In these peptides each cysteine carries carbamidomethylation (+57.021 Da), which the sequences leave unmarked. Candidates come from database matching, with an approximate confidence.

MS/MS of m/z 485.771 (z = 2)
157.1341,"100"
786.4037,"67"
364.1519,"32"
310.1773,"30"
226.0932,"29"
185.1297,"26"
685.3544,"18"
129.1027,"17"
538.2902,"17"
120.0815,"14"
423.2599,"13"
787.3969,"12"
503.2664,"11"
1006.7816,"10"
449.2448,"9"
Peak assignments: 120.0815: F immonium | 129.1027: y1-H2O | 157.1341: a2 | 185.1297: b2 | 310.1773: y2 | 364.1519: internal-TFD | 423.2599: y3 | 538.2902: y4 | 685.3544: y5 | 786.4037: y6
Best hit: ALTFDIYK, probability 99%
Explained intensity: 82%
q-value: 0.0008
Protein: Creatine kinase M-type (CKM, A0A6J0T6F6)
Neutral mass: 969.527 Da

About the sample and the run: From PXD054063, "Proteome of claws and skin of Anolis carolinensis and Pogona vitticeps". Species in the dataset: Anolis carolinensis and Pogona vitticeps. Sample conditions: material: back skin. The proteins had been digested by trypsin. The instrument in this experiment was Orbitrap Exploris 480; ions were fragmented by HCD.